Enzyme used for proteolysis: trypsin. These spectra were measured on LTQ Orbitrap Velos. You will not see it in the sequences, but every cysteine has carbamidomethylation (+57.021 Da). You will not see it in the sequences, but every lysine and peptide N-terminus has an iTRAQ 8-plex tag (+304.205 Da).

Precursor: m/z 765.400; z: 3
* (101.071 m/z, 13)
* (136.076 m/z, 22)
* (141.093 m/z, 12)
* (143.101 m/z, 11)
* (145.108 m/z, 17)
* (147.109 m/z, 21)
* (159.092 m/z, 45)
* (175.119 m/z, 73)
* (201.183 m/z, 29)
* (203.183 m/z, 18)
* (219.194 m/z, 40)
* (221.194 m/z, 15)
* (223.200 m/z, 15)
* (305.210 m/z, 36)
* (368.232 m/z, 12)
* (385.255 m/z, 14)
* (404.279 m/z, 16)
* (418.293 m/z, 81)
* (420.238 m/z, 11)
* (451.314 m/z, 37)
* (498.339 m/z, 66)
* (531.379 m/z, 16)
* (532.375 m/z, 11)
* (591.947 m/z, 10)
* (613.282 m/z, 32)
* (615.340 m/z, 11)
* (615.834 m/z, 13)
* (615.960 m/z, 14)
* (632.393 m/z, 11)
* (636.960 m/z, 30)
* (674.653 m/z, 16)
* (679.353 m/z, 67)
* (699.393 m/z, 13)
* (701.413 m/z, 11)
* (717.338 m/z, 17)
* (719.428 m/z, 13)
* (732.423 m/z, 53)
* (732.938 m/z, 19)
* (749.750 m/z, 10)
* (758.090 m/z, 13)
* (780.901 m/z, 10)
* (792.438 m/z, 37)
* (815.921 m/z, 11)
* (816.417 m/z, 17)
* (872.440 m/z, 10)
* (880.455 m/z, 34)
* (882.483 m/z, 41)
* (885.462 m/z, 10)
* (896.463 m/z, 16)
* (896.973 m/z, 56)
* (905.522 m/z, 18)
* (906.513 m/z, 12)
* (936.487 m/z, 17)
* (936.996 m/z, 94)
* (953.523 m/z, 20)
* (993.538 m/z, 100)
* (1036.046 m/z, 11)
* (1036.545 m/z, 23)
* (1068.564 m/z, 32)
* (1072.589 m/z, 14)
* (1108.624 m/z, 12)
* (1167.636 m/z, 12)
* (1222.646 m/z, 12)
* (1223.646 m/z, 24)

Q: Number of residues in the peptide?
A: A total of 14 residues.

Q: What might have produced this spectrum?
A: VLN[Deamidated]SYWVNQDATM[Oxidation]K 0.98

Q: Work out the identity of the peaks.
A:
immonium Q: 101.071
immonium Y: 136.076
immonium W: 159.092
whole tag: 305.210
b1: 404.279
y1: 451.314
b3: 632.393
y3: 699.393
b4-H2O: 701.413
b4: 719.428
b5: 882.483
y5: 885.462
b6: 1068.564
b7: 1167.636